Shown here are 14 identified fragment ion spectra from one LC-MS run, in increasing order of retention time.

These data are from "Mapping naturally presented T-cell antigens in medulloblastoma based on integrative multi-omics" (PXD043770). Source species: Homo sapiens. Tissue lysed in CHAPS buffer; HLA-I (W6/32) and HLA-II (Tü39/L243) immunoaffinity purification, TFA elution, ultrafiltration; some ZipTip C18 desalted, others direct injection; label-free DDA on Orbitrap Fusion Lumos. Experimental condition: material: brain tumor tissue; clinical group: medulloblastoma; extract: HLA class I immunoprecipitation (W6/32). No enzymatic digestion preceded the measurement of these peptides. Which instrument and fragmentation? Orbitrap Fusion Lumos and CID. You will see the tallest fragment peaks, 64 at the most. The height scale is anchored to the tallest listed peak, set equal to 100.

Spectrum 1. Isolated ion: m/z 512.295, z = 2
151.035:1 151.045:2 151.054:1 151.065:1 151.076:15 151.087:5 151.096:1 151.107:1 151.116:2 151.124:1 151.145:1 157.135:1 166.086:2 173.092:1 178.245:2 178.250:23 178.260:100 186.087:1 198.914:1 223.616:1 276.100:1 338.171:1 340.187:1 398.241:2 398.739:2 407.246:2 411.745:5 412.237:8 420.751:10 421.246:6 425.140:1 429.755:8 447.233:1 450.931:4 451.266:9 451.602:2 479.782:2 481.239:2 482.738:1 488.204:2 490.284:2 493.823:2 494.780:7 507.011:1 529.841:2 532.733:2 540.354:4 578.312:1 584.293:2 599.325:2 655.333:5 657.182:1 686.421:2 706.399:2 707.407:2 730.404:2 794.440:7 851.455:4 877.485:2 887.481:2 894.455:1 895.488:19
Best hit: KTSKLQTAF (confidence 0.99)
Modified residues: none
Explained intensity: 21%
Bonds covered: 5 of 8
Organism: Homo sapiens
Peak assignments: 166.086 y1, 338.171 y3, 420.751 b8-H2O 2+, 421.246 b8-NH3 2+, 429.755 b8 2+, 540.354 b5-H2O, 686.421 b6, 707.407 y6, 794.440 y7, 877.485 y8-H2O, 895.488 y8

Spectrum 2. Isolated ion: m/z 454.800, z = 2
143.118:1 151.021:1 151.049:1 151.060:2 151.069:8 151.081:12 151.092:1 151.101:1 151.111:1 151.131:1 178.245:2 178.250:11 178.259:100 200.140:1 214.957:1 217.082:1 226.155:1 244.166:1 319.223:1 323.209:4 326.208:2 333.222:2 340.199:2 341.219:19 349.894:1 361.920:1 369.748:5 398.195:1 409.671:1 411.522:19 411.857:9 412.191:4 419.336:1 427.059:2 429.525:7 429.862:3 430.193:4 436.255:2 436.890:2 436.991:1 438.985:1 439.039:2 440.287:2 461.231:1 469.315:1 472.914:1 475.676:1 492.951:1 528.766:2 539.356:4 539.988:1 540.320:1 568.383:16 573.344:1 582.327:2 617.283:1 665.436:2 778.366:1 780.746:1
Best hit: GLAKVVPPK (confidence 0.99)
Modified residues: none
Explained intensity: 21%
Bonds covered: 5 of 8
Organism: Homo sapiens
Peak assignments: 143.118 a2, 226.155 b5-H2O 2+, 244.166 y2, 323.209 y3-H2O, 333.222 b7 2+, 341.219 y3, 369.748 y7 2+, 440.287 y4, 469.315 b5, 539.356 y5, 568.383 b6, 665.436 b7

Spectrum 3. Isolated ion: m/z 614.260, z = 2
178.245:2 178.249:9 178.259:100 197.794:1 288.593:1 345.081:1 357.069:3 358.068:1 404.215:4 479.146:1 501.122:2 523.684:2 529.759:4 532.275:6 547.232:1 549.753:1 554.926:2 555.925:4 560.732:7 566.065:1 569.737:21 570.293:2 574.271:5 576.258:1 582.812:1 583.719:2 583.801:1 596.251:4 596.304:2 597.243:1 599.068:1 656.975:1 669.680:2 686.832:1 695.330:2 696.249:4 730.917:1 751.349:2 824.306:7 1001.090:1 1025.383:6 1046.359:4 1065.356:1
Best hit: ENSSDYQSNLA (confidence 0.90)
Modified residues: none
Explained intensity: 11%
Bonds covered: 3 of 10
Organism: Homo sapiens
Peak assignments: 404.215 y4, 532.275 y5, 696.249 b6, 824.306 b7, 1025.383 b9

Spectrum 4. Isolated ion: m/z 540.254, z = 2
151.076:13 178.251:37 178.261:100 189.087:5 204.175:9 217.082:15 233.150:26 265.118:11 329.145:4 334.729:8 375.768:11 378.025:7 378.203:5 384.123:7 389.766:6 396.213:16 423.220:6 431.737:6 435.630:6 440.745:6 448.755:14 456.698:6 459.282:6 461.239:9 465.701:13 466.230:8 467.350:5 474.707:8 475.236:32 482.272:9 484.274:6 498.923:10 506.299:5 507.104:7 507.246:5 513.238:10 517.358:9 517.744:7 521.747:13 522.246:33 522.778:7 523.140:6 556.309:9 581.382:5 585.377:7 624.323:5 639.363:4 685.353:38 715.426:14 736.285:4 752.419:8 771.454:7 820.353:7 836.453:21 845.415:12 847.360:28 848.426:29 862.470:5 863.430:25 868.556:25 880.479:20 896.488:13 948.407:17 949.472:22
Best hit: SESSTHFATL (confidence 0.90)
Modified residues: none
Explained intensity: 17%
Bonds covered: 3 of 9
Organism: Homo sapiens
Peak assignments: 189.087 a2, 217.082 b2, 233.150 y2, 465.701 b9-H2O 2+, 474.707 b9 2+, 845.415 y8-H2O, 847.360 b8, 863.430 y8, 948.407 b9
Probably co-isolated: AEQKVEYTL, 2+, precursor 540.78. Ions: 329.145 b3, 396.213 y3, 556.309 b5, 624.323 y5, 685.353 b6, 752.419 y6, 880.479 y7

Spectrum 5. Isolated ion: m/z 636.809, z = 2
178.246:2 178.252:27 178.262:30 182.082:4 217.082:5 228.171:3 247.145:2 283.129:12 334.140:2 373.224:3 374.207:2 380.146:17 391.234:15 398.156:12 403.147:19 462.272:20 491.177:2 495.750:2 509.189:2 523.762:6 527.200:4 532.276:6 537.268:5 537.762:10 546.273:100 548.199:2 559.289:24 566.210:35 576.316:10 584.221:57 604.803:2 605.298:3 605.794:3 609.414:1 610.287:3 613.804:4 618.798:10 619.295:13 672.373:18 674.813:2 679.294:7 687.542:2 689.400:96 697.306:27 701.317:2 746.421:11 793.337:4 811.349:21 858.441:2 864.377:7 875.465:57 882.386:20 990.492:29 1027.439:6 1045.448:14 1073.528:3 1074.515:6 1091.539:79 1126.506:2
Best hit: KVYANIGEDTY (confidence 0.99)
Modified residues: none
Explained intensity: 86%
Bonds covered: 9 of 10
Organism: Homo sapiens
Peak assignments: 182.082 y1, 217.082 internal DT, 228.171 b2, 283.129 y2, 373.224 b3-H2O, 374.207 b3-NH3, 380.146 y3-H2O, 391.234 b3, 398.156 y3, 403.147 internal GEDT, 462.272 b4, 495.750 b9 2+, 509.189 y4-H2O, 527.200 y4, 537.268 b10-H2O 2+, 537.762 b10-NH3 2+, 546.273 b10 2+, 559.289 b5-NH3, 566.210 y5-H2O, 576.316 b5, 584.221 y5, 672.373 b6-NH3, 679.294 y6-H2O, 689.400 b6, 697.306 y6, 746.421 b7, 793.337 y7-H2O, 811.349 y7, 858.441 b8-NH3, 864.377 y8-H2O, 875.465 b8, 882.386 y8, 990.492 b9, 1027.439 y9-H2O, 1045.448 y9, 1073.528 b10-H2O, 1074.515 b10-NH3, 1091.539 b10, 1126.506 y10-H2O

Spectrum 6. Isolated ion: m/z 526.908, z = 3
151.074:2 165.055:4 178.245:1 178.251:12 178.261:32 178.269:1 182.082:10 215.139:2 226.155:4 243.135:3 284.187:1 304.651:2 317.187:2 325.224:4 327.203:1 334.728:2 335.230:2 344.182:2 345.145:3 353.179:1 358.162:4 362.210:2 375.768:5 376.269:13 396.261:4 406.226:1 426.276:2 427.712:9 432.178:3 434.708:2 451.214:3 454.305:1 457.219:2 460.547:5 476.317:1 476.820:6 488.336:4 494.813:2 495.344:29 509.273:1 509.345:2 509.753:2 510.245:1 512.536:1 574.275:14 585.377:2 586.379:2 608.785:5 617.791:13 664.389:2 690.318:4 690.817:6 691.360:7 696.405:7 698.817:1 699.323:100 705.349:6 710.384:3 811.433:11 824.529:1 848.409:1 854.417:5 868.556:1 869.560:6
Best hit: RQYNRDWQSYY (confidence 0.90)
Modified residues: none
Explained intensity: 40%
Bonds covered: 4 of 10
Organism: Homo sapiens
Peak assignments: 182.082 y1, 345.145 y2, 432.178 y3, 510.245 b7 2+, 574.275 b8 2+, 608.785 b9-H2O 2+, 617.791 b9 2+, 690.318 b10-H2O 2+, 690.817 b10-H2O 2+ 13C, 699.323 b10 2+
Probably co-isolated: IEDPVRPEV, 2+, precursor 527.28. Ions: 243.135 b2, 344.182 y3, 358.162 b3, 696.405 y6, 710.384 b6, 811.433 y7

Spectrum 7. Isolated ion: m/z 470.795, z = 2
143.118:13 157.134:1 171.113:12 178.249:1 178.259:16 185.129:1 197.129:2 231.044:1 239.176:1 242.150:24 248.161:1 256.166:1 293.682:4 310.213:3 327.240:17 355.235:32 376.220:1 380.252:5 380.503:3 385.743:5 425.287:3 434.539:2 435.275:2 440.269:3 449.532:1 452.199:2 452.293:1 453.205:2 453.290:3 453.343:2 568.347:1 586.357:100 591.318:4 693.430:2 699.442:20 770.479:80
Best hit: AVALPLQTK (confidence 0.99)
Modified residues: none
Explained intensity: 84%
Bonds covered: 6 of 8
Organism: Homo sapiens
Peak assignments: 143.118 a2, 157.134 internal AL-CO, 171.113 b2, 185.129 internal AL, 242.150 b3, 248.161 y2, 293.682 y5 2+, 327.240 a4, 355.235 b4, 376.220 y3, 385.743 y7 2+, 435.275 y8 2+, 568.347 y5-H2O, 586.357 y5, 693.430 b7, 699.442 y6, 770.479 y7

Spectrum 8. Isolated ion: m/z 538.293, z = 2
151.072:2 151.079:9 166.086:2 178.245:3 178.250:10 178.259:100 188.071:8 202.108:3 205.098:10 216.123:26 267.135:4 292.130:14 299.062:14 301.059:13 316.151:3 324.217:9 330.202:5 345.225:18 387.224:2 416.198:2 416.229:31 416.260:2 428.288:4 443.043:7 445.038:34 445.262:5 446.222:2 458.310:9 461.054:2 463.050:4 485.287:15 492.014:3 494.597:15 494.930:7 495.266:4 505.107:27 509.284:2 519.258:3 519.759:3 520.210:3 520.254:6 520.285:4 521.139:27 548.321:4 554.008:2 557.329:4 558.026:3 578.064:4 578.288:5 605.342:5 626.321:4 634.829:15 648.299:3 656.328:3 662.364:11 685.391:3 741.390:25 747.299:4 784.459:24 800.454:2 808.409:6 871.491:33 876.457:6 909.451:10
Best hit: KSVIEQVSW (confidence 0.90)
Modified residues: none
Explained intensity: 15%
Bonds covered: 5 of 8
Organism: Homo sapiens
Peak assignments: 205.098 y1, 292.130 y2, 428.288 b4, 519.258 y4, 557.329 b5, 648.299 y5, 685.391 b6, 784.459 b7, 871.491 b8

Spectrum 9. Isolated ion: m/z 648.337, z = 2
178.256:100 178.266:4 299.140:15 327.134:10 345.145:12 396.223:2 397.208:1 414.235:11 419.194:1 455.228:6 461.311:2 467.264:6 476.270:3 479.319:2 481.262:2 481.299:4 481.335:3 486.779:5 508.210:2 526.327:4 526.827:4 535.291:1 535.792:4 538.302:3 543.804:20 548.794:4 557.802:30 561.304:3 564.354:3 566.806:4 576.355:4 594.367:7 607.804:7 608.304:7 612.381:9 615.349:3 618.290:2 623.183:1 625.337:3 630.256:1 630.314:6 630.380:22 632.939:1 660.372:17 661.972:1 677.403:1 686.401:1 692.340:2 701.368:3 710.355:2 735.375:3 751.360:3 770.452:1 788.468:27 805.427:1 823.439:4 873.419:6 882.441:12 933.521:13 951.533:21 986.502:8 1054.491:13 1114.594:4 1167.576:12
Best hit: KLGDFVKYYY (confidence 0.99)
Modified residues: none
Explained intensity: 43%
Bonds covered: 8 of 9
Organism: Homo sapiens
Peak assignments: 327.134 y2-H2O, 345.145 y2, 396.223 b4-H2O, 397.208 b4-NH3, 414.235 b4, 419.194 internal GDFV, 455.228 internal KYY, 467.264 b8-H2O 2+, 476.270 b8 2+, 508.210 y3, 538.302 internal FVKY, 548.794 b9-H2O 2+, 557.802 b9 2+, 561.304 b5, 618.290 y4-H2O, 660.372 b6, 735.375 y5, 770.452 b7-H2O, 788.468 b7, 882.441 y6, 933.521 b8-H2O, 951.533 b8, 1054.491 y8, 1114.594 b9, 1167.576 y9

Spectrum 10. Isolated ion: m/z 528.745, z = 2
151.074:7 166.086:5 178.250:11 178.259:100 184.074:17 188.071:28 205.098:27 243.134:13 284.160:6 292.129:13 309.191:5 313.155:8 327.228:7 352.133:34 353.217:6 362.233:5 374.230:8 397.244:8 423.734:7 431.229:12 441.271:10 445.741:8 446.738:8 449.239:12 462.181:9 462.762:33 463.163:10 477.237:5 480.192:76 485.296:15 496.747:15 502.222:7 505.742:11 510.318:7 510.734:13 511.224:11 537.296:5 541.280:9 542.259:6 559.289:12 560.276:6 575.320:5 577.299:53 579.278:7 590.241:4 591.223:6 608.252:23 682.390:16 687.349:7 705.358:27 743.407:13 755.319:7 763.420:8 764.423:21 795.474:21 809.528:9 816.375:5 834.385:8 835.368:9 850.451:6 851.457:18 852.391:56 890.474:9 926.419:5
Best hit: LSTFQQM[+15.9949]W (confidence 0.99)
Modified residues: oxidation on M7
Explained intensity: 44%
Bonds covered: 5 of 7
Peak assignments: 205.098 y1, 284.160 b3-H2O, 352.133 y2, 431.229 b4-H2O, 449.239 b4, 462.181 y3-H2O, 463.163 y3-NH3, 480.192 y3, 496.747 precursor-CH4SO 2+, 559.289 b5-H2O, 560.276 b5-NH3, 577.299 b5, 590.241 y4-H2O, 591.223 y4-NH3, 608.252 y4, 687.349 b6-H2O, 705.358 b6, 755.319 y5, 834.385 b7-H2O, 835.368 b7-NH3, 852.391 b7

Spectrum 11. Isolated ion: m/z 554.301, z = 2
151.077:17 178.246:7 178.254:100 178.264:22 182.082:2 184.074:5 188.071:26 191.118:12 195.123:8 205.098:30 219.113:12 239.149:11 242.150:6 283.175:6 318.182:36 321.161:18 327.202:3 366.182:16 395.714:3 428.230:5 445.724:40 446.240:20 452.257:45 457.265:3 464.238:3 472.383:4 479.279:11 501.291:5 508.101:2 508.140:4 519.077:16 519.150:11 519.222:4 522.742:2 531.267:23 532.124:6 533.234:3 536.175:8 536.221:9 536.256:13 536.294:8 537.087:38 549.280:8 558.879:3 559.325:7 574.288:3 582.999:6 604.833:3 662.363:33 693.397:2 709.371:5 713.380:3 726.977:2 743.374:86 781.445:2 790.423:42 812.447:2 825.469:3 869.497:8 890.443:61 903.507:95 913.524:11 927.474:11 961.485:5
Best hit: HSGPGLLQLW (confidence 0.90)
Modified residues: none
Explained intensity: 34%
Bonds covered: 4 of 9
Organism: Homo sapiens
Peak assignments: 205.098 y1, 318.182 y2, 395.714 b8 2+, 428.230 y3-H2O, 446.240 y3, 452.257 b9 2+, 531.267 b6-H2O, 549.280 b6, 559.325 y4, 662.363 b7, 790.423 b8, 903.507 b9
Probably co-isolated: FAFPLHVDY, 2+, precursor 554.78. Ions: 182.082 y1, 219.113 b2, 366.182 b3, 533.234 y4, 713.380 b6, 743.374 y6, 812.447 b7, 890.443 y7, 927.474 b8, 961.485 y8

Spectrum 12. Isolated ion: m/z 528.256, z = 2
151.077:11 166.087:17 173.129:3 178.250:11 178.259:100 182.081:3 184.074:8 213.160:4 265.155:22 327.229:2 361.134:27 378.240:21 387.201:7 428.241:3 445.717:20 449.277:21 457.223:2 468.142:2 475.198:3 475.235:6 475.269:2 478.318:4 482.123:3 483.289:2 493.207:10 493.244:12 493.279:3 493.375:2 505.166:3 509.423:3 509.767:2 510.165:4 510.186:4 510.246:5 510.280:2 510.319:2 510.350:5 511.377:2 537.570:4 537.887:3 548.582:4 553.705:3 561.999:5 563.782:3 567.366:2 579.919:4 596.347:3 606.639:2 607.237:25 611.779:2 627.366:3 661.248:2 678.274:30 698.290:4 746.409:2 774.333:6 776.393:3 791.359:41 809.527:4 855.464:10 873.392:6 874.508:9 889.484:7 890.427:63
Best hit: SEENFAIVF (confidence 0.99)
Modified residues: none
Explained intensity: 42%
Bonds covered: 5 of 8
Organism: Homo sapiens
Peak assignments: 166.087 y1, 213.160 internal IV, 265.155 y2, 378.240 y3, 449.277 y4, 596.347 y5, 607.237 b5, 661.248 b6-NH3, 678.274 b6, 774.333 b7-NH3, 791.359 b7, 890.427 b8

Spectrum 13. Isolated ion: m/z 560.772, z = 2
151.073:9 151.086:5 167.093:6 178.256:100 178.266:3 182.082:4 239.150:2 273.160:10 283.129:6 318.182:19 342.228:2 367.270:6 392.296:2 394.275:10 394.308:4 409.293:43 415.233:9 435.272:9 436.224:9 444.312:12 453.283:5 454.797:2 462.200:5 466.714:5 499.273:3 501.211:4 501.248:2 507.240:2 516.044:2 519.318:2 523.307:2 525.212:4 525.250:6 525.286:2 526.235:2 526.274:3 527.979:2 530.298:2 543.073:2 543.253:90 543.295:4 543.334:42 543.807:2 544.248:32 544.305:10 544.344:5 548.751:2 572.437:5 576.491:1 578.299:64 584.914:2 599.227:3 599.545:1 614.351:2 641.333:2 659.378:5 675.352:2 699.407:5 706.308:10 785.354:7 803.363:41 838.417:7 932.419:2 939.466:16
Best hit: GLFPYPYTY (confidence 0.99)
Modified residues: none
Explained intensity: 40%
Bonds covered: 6 of 8
Organism: Homo sapiens
Peak assignments: 182.082 y1, 283.129 y2, 318.182 b3, 415.233 b4, 543.253 y4, 578.299 b5, 675.352 b6, 706.308 y5, 785.354 y6-H2O, 803.363 y6, 838.417 b7, 932.419 y7-H2O, 939.466 b8

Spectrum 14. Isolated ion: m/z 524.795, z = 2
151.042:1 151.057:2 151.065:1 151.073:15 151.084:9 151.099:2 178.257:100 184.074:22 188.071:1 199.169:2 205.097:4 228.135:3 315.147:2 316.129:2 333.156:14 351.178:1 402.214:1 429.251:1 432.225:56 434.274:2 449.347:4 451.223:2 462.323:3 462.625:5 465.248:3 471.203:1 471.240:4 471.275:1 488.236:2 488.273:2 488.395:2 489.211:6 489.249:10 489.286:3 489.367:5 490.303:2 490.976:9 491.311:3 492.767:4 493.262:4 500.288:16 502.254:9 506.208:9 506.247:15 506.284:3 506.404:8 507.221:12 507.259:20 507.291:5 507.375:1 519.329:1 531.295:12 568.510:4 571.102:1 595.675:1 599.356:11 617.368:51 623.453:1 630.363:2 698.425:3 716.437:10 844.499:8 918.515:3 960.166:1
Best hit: FASIVVVQW (confidence 0.99)
Modified residues: none
Explained intensity: 37%
Bonds covered: 5 of 8
Organism: Homo sapiens
Peak assignments: 205.097 y1, 315.147 y2-H2O, 316.129 y2-NH3, 333.156 y2, 432.225 y3, 500.288 b5-H2O, 531.295 y4, 599.356 b6-H2O, 617.368 b6, 630.363 y5, 698.425 b7-H2O, 716.437 b7, 844.499 b8